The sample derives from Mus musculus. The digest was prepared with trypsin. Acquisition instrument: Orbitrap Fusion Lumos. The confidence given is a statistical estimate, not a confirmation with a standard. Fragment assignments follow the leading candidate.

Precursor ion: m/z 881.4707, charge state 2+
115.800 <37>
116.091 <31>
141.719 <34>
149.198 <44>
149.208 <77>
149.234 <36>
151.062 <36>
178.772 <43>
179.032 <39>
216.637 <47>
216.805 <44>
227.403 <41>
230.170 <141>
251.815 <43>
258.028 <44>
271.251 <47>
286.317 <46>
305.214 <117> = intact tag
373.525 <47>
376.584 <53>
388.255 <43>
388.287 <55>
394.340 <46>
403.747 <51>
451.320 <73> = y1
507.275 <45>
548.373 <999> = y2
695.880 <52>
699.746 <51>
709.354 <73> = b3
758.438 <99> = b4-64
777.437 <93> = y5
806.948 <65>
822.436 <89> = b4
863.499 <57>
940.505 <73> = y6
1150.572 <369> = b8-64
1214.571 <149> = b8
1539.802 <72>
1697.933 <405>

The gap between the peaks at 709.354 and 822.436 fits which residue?
The gap is 113.082, which matches leucine or isoleucine (L/I), residue mass 113.084.

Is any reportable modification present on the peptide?
Yes. Modification(s): a TMTpro tag on the N-terminus, oxidation on M1 and a TMTpro tag on K10.

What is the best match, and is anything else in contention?
(tmtpro)-M(ox)QELYGGDPK(tmtpro) (confidence 99%)

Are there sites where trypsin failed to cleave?
Zero missed sites.

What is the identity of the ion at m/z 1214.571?
For m/z 1214.571, the assignment is b8: the first 8 residues (MQELYGGD), charge 1+.

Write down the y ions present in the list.
y1, y2, y5 and y6.

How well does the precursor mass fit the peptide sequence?
theoretical_mz=881.4705; error=+0.2 ppm.